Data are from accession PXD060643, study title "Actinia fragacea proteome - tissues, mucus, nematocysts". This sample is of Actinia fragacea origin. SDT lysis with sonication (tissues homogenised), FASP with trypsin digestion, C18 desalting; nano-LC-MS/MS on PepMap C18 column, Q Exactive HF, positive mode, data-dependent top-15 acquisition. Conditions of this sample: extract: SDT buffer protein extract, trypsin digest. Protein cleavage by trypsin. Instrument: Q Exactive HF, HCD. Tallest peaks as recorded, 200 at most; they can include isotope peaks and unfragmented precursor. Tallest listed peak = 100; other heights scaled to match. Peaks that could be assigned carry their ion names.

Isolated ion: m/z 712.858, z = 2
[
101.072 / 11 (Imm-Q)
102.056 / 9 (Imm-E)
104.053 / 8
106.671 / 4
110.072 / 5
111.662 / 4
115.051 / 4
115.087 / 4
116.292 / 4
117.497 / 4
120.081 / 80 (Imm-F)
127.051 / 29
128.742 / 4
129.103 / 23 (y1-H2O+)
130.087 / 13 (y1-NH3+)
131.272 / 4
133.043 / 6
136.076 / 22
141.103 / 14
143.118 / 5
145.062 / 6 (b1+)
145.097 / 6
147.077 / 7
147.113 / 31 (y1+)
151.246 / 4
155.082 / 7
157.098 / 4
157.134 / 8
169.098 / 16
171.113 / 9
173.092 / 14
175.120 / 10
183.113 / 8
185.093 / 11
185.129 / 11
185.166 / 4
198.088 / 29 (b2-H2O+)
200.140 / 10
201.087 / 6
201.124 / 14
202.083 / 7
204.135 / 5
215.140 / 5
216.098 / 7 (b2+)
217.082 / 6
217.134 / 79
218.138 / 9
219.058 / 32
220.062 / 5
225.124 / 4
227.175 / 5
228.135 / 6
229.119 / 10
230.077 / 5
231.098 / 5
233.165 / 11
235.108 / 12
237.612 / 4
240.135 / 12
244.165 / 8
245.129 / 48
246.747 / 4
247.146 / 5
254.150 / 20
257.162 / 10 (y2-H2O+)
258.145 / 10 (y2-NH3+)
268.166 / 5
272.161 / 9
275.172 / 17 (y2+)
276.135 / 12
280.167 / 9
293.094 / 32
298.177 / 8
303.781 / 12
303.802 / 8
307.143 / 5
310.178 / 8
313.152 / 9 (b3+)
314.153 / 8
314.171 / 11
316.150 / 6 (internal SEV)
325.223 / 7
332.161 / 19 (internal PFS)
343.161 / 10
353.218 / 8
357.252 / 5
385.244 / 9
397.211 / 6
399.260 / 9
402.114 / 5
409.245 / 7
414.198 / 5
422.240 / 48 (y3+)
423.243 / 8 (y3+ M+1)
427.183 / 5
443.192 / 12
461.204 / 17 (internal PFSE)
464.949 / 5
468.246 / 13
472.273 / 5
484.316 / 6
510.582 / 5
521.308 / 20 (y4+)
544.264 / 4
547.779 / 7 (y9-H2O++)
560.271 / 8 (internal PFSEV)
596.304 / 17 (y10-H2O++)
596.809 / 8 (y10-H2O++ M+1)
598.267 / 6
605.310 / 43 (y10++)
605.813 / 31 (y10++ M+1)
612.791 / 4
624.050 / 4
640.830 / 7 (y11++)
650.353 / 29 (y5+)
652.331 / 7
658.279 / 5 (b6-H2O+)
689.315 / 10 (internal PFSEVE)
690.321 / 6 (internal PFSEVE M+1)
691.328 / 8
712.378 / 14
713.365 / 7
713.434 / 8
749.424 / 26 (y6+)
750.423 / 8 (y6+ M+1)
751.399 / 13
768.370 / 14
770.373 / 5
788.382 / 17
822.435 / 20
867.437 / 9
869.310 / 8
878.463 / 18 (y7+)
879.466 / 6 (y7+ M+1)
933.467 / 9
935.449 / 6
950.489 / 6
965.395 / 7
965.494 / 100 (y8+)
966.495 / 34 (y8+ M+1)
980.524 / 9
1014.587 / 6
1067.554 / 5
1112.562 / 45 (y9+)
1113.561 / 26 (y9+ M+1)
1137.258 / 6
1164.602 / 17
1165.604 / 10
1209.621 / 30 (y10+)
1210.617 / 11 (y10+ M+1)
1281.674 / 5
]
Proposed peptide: [Carbamyl]-TAPFSEVEVFQK, probable, 85%; else something else, outside chance, 15%
Explained intensity: 44%
Bonds covered: 11 of 11
From protein: Microtubule-associated protein futsch-like (LOC116298974, A0A6P8ICI1)